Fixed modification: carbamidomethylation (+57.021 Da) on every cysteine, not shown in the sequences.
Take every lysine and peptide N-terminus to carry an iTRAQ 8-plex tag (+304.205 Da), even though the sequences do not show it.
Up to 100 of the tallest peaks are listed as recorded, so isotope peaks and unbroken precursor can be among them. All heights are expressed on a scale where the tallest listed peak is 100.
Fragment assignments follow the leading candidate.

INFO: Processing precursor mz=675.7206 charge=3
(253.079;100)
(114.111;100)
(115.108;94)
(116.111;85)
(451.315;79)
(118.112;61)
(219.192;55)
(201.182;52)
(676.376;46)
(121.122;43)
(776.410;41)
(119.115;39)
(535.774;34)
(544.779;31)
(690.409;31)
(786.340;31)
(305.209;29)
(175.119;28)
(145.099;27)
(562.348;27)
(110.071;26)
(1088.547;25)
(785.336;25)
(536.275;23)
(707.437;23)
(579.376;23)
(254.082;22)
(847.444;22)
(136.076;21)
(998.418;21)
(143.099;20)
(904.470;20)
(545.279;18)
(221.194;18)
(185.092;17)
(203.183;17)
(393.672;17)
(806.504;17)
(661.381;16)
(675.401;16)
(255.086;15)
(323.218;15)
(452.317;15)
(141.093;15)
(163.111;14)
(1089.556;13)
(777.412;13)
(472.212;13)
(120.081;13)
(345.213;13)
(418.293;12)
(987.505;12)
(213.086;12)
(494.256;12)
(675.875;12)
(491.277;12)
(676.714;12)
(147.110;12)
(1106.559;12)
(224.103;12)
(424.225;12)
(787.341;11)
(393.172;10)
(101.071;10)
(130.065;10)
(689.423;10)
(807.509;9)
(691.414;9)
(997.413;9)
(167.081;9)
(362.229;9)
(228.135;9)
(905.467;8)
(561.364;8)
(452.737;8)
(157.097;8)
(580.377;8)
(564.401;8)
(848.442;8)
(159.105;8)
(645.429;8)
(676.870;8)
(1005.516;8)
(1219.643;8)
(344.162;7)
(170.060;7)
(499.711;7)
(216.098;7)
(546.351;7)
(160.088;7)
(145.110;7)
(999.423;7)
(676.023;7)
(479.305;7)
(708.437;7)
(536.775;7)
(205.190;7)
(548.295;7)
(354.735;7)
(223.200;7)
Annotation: 101.071 -> imm. Q, 114.111 -> reporter, 115.108 -> reporter, 116.111 -> reporter, 118.112 -> reporter, 119.115 -> reporter, 121.122 -> reporter, 362.229 -> b1, 451.315 -> y1, 452.317 -> y1+i, 491.277 -> b2, 548.295 -> b3, 561.364 -> y2-H2O, 562.348 -> y2-NH3, 579.376 -> y2, 580.377 -> y2+i, 661.381 -> b4, 689.423 -> y3-H2O, 690.409 -> y3-NH3, 691.414 -> y3-NH3+i, 707.437 -> y3, 708.437 -> y3+i, 776.410 -> b5, 777.412 -> b5+i, 806.504 -> y4, 807.509 -> y4+i, 847.444 -> b6, 848.442 -> b6+i, 904.470 -> b7, 905.467 -> b7+i, 987.505 -> b8-H2O, 1005.516 -> b8, 1088.547 -> b9-H2O, 1089.556 -> b9-H2O+i, 1106.559 -> b9, 1219.643 -> b10
Matches:
- GEGLDAGTTLVQQK, 99%
Modified residues: only the fixed ones; Intensity explained: 46%; Bond coverage: 13 of 13; Protein's organism: Penaeus vannamei; Measured neutral mass: 2024.140 Da; Order not fixed by the main ion series: none

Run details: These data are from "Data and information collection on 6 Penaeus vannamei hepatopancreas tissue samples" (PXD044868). This sample is of Penaeus vannamei origin. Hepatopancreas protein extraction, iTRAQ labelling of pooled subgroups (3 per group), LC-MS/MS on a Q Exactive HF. Sample details: material: hepatopancreas; treatment: white spot syndrome virus infection; time: 12 h post infection. The protease used was trypsin. Measurements were performed with Q Exactive HF as the instrument.